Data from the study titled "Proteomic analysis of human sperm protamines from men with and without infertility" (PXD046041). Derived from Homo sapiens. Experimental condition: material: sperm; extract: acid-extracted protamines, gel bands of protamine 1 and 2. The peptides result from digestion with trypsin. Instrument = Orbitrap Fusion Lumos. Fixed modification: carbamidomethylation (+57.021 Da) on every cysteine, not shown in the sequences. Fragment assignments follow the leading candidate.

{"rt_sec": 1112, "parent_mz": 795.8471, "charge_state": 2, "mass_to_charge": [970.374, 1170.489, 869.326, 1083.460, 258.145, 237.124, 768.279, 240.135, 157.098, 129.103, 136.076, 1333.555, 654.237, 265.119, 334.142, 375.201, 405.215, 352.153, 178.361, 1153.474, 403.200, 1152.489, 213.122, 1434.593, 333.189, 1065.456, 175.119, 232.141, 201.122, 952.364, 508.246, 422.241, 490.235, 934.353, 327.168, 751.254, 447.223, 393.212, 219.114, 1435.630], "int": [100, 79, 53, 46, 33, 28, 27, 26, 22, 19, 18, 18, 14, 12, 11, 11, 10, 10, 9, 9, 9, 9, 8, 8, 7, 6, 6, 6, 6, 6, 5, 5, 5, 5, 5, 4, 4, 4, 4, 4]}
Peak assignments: 129.103 is a2 | 136.076 is imm(Y) | 157.098 is b2 | 175.119 is y1 | 201.122 is int VT | 232.141 is y2 | 237.124 is int TY-CO | 240.135 is b3-H2O | 258.145 is b3 | 265.119 is int TY | 333.189 is y3 | 334.142 is int TYS-H2O | 352.153 is int TYS | 403.200 is b4-H2O | 490.235 is b5-H2O | 508.246 is b5 | 751.254 is y6-NH3 | 768.279 is y6 | 869.326 is y7 | 952.364 is y8-H2O | 970.374 is y8 | 1065.456 is y9-H2O | 1083.460 is y9 | 1152.489 is y10-H2O | 1153.474 is y10-NH3 | 1170.489 is y10 | 1333.555 is y11 | 1434.593 is y12
Rank 1: GVTYSLTTN[+0.9840]CCTGR (prob. 80%) or none of these (prob. 20%)